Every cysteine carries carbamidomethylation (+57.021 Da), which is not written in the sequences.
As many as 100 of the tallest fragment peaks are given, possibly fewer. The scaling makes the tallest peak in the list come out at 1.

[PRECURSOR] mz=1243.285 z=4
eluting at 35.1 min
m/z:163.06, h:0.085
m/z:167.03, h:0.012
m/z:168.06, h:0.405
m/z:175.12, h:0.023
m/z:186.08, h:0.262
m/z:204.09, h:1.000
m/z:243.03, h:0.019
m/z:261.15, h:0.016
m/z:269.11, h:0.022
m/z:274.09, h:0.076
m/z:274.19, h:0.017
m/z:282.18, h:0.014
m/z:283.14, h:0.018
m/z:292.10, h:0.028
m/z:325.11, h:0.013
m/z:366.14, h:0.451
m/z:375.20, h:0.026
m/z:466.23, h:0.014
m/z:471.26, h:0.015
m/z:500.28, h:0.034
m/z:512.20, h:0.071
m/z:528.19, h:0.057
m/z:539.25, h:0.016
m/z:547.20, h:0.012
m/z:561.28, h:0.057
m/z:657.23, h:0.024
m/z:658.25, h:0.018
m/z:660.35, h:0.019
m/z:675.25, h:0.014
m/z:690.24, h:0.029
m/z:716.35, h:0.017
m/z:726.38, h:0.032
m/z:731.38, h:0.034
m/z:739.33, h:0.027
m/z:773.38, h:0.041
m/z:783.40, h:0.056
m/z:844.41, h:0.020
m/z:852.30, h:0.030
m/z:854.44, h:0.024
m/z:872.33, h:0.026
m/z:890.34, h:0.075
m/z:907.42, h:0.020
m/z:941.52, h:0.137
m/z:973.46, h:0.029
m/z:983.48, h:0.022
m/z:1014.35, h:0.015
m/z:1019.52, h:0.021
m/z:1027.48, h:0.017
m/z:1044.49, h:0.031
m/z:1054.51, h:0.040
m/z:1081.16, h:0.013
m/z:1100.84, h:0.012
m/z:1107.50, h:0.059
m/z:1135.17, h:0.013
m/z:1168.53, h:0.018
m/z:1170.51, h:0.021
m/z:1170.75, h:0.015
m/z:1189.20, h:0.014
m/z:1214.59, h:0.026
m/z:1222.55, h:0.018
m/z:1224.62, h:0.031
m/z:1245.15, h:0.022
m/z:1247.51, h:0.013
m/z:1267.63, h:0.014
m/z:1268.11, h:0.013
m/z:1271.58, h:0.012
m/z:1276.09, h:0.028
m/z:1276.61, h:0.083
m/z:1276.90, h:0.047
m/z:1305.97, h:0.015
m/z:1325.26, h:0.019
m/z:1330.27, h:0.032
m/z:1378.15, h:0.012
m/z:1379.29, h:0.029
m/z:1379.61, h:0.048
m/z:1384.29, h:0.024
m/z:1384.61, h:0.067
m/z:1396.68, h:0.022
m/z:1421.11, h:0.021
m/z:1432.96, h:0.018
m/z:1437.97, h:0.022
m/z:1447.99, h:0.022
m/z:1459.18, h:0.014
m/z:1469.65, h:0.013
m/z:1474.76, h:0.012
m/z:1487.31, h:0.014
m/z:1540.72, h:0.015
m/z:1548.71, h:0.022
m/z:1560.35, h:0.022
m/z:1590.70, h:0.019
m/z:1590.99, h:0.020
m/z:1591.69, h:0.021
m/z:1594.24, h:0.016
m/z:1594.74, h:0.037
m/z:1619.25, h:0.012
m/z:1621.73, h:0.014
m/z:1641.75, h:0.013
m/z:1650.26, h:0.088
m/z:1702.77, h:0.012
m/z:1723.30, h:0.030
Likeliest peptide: MHYDQSQPPYYNVTAM[Oxidation]NVPIAVWNGGK, glycosylated (about 1874 Da of glycan, composition uncertain)
Chance of being right: 0.90
Precursor neutral mass: 4969.111 Da
What each peak is: 261.15 y(3)+, 375.20 y(4)+, 561.28 y(5)+, 660.35 y(6)+, 731.38 y(7)+, 941.52 y(9)+, 471.26 y(9)++, 269.11 b(2)+, 547.20 b(4)+, 675.25 b(5)+, 890.34 b(7)+, 1247.51 b(10)+, 872.33 b(7)-H2O+, 168.06 HexNAc-2H2O oxonium, 186.08 HexNAc-H2O oxonium, 204.09 HexNAc oxonium, 366.14 HexHexNAc oxonium, 512.20 HexHexNAcFuc oxonium, 528.19 Hex2HexNAc oxonium, 1548.71 Y0++, 1650.26 Y1++, 1723.30 Y1+Fuc++, 282.18 int. PIA

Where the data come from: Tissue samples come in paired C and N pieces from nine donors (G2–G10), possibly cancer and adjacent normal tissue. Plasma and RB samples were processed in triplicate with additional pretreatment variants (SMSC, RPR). The proteins had been digested by trypsin. Ion dissociation was performed by HCD.